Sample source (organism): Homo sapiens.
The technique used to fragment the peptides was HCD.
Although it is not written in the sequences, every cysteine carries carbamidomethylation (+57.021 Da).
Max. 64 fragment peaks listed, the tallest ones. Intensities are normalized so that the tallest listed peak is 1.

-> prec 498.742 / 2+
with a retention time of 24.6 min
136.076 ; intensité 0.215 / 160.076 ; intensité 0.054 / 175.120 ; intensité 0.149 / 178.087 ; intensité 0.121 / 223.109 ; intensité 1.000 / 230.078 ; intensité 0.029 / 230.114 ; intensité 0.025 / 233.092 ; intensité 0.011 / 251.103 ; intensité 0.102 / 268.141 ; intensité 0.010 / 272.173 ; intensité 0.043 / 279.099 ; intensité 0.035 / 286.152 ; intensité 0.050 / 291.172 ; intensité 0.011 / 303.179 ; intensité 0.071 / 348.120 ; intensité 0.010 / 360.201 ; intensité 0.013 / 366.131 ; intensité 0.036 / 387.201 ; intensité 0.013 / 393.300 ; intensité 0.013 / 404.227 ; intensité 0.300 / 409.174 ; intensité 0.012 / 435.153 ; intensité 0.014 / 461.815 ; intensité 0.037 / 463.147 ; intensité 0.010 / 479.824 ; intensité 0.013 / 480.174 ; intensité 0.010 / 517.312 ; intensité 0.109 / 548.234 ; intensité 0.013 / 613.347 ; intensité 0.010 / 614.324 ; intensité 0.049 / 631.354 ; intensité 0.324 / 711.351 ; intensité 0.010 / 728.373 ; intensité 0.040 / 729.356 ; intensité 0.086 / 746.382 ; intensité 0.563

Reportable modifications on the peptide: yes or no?
No.

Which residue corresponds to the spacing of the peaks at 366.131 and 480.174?
That is a gap of 114.043, so it matches asparagine (N) (residue mass 114.043).

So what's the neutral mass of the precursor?
995.469 Da, calculated as (m/z − 1.00728) × 2.

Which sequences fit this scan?
1. SYDNLTQR	99%

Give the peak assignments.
[(136.076, "Y immonium"), (175.120, "y1"), (223.109, "a2"), (230.078, "int DN"), (230.114, "int TQ"), (233.092, "b2-H2O"), (251.103, "b2"), (279.099, "int YD"), (286.152, "y2-NH3"), (303.179, "y2"), (348.120, "b3-H2O"), (366.131, "b3"), (387.201, "y3-NH3"), (404.227, "y3"), (463.147, "b4-NH3"), (480.174, "b4"), (517.312, "y4"), (613.347, "y5-H2O"), (614.324, "y5-NH3"), (631.354, "y5"), (728.373, "y6-H2O"), (729.356, "y6-NH3"), (746.382, "y6")]

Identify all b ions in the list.
b2, b3 and b4.

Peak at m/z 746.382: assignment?
The signal at m/z 746.382 corresponds to y6, namely the last 6 residues (DNLTQR), charge 1+.

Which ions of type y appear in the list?
y1, y2, y3, y4, y5 and y6.